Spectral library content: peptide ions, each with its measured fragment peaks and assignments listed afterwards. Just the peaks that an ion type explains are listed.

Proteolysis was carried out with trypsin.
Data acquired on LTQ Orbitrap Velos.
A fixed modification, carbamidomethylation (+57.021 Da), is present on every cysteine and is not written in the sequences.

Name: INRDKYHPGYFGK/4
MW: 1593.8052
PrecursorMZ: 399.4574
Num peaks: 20
110.071 48 imm(H)
120.081 60 imm(F)
129.102 63 y1-H2O
130.086 42 y1-NH3
136.075 37 imm(Y)
147.113 30 y1
155.081 20 int. PG
204.133 36 y2
318.143 20 int. PGY
334.673 100 y6^2
351.202 34 y3
455.237 9 b7-H2O^2
464.242 90 b7^2
484.733 9 y8^2
494.579 79 y12^3
514.269 20 y4
541.282 10 b9^2
571.285 64 y5
622.808 30 b10^2
668.336 68 y6
Assignment confidence: very strong